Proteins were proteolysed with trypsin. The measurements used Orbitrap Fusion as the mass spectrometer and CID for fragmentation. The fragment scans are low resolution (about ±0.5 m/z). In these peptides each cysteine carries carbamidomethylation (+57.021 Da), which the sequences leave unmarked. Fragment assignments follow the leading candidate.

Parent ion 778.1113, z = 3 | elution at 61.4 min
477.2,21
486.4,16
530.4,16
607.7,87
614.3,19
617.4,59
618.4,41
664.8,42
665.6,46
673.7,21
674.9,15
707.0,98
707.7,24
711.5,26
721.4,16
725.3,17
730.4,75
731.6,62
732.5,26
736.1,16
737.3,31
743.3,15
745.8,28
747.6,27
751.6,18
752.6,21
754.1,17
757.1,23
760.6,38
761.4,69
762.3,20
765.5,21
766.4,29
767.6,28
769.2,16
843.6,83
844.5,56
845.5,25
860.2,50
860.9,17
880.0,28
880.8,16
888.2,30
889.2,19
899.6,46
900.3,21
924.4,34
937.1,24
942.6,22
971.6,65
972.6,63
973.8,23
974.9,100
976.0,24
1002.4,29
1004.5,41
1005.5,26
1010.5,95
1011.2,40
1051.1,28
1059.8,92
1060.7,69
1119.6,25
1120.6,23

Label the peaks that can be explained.
- 974.9: y16^2+
- 707.0: y18^3+
- 1010.5: y17^2+
- 1059.8: y18^2+
- 607.7: y10^2+
- 843.6: y7
- 730.4: y6
- 761.4: b7
- 971.6: y8
- 617.4: y5
- 844.5: y7 M+1
- 860.2: y14^2+
- 664.8: y11^2+
- 1004.5: b9
- 924.4: y15^2+
- 745.8: b13^2+
- 1005.5: b9 M+1
- 1119.6: b10
- 762.3: b7 M+1
- 614.3: b6
- 486.4: b5
- 530.4: y4

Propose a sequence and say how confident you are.
TLVATKFQDDNKQLISEIIR (prob. 99%)

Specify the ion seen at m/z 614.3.
m/z 614.3 is b6: the first 6 residues (TLVATK), charge 1+.

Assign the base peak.
The peak at m/z 974.9 belongs to y16^2+, i.e. the last 16 residues (TKFQDDNKQLISEIIR), charge 2+.

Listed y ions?
y4, y5, y6, y7, y8, y10, y11, y14, y15, y16, y17 and y18.

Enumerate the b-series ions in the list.
b5, b6, b7, b9, b10 and b13.